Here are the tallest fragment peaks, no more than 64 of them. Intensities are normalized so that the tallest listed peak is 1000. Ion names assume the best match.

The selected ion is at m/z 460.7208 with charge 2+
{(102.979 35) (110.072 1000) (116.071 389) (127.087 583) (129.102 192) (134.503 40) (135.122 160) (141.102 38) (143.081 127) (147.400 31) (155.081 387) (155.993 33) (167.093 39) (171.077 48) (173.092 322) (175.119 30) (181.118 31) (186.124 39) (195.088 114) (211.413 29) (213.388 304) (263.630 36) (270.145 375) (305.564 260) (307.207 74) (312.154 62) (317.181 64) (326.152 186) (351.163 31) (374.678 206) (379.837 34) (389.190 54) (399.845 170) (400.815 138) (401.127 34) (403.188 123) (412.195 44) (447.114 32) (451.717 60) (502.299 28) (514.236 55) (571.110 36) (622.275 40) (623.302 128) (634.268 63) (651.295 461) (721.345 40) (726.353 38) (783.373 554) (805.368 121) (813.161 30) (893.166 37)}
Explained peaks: y(1) +P 116.071; y(2) +G 173.092; y(3) +P 270.145; y(7) 726.353; y(8) +G 783.373; b(2) +HG 195.088; b(6) 651.295; b(6)(2+) 326.152; b(7)(2+) +P 374.678; b(8) +G 805.368; b(8)(2+) 403.188; y(2)-H2O 155.081; b(6)-NH3 634.268; a(2) 167.093; a(6) 623.302; precursor-H2O(2+) 451.717; imm. H 110.072
Peptide matches: {"HGNRGEPGP": 0.98}
Mods: none | Calculated monoisotopic mass: 919.4260 Da | Mass error: +1.1 ppm | Bond coverage: 5 of 8 | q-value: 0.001 | Protein's organism: Mus musculus | Peptide ends: one end was not made by the enzyme

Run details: The sample derives from Mus musculus. Sample details: treatment: pulsed SILAC heavy lysine diet. Digestion was done with trypsin. Fragmentation technique: HCD.